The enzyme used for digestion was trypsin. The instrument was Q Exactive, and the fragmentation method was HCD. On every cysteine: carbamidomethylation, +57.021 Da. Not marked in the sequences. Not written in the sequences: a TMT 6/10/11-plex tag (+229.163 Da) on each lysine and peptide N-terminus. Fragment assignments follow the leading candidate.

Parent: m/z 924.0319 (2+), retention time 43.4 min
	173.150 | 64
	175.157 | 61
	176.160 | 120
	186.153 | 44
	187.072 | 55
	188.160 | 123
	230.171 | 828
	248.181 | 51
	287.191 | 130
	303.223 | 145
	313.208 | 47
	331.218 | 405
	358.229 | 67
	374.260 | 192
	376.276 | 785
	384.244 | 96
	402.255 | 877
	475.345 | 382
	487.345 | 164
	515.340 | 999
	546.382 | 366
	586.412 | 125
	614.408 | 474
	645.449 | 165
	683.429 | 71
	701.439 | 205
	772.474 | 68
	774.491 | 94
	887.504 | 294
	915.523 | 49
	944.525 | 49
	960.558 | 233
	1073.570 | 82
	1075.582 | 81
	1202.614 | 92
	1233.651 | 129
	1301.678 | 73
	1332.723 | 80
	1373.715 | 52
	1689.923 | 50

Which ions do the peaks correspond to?
187.072 int AD, 230.171 intact tag, 303.223 a1, 331.218 b1, 374.260 a2, 376.276 y1, 384.244 b2-H2O, 402.255 b2, 475.345 y2, 487.345 a3, 515.340 b3, 546.382 y3, 586.412 a4, 614.408 b4, 645.449 y4, 683.429 b5-H2O, 701.439 b5, 772.474 b6, 774.491 y5, 887.504 b7, 915.523 parent-NH3++, 944.525 b8, 960.558 y7, 1073.570 b9, 1075.582 y8, 1202.614 b10, 1233.651 y10, 1301.678 b11, 1332.723 y11

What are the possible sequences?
{"TALVSADGEEVAVK": 0.99}

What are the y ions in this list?
y1, y2, y3, y4, y5, y7, y8, y10 and y11.

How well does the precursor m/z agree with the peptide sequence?
A theoretical m/z of 924.0299 puts the error at +2.1 ppm.

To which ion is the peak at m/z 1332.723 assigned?
m/z 1332.723 represents y11, namely the last 11 residues (VSADGEEVAVK), charge 1+.

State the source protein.
Lamin-B2 (Lmnb2, P21619), residues 538 to 551.